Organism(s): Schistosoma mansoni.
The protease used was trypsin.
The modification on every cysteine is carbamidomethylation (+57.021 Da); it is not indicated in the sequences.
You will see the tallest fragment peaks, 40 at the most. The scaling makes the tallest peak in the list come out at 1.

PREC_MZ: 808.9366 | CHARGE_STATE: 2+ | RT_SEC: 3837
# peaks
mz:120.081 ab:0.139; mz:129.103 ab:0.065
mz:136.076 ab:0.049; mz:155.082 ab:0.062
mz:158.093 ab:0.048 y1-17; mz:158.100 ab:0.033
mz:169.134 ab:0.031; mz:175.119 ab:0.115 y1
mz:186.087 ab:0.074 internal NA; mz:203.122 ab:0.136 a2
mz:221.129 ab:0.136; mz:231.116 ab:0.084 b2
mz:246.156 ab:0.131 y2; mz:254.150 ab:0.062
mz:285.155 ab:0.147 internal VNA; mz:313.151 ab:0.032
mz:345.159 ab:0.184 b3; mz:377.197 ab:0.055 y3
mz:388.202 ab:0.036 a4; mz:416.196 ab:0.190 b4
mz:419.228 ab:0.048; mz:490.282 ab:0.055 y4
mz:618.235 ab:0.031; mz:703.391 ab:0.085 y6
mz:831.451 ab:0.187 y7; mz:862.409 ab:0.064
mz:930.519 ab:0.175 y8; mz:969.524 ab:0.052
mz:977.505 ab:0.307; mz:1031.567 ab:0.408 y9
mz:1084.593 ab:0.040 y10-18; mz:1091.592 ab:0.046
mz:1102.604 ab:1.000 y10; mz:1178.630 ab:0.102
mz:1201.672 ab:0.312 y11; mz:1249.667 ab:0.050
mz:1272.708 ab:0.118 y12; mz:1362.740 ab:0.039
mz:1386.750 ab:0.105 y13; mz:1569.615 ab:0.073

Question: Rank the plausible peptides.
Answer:
* MVNAVATVQNVIMAR - 99%